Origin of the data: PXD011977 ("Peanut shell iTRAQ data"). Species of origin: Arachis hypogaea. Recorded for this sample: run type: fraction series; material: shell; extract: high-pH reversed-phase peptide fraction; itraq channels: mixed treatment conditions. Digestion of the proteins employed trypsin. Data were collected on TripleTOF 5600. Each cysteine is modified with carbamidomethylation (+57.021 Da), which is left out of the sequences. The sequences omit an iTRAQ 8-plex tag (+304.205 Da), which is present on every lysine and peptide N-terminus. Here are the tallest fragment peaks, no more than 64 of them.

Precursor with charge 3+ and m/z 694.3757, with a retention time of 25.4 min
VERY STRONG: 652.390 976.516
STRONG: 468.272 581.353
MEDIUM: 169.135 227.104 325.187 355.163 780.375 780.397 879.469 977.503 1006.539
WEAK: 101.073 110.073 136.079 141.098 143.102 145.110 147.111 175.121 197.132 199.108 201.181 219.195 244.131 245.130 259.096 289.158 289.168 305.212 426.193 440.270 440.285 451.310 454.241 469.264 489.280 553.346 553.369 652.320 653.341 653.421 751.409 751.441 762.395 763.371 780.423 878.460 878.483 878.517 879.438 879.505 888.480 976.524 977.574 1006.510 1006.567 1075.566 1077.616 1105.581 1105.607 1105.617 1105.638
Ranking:
1) YIAPEQVPVQYGGLSR | 99%
Elemental formula: C88[13C]7H149N24[15N]O27 | Mass error: -9.9 ppm | Share of listed intensity explained: 50% | Backbone bonds with an ion: 10 of 15 | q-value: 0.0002 | Measured neutral mass: 2080.105 Da
Peak annotations: y1 +R = 175.12, y5 = 489.28, y7 +QY = 780.40, y8 +V = 879.47, y9 +P = 976.52, b1 +Y = 468.27, b2 +I = 581.35, b3 +A = 652.39, b5 +PE = 878.48, b6 +Q = 1006.54, b7 +V = 1105.62, y7-H2O = 762.40, y7-NH3 = 763.37, a1 = 440.29, a2 = 553.37, a7 = 1077.62, int PE-CO = 199.11, int PE = 227.10, int QVP = 325.19, int PEQ = 355.16, tag ion = 305.21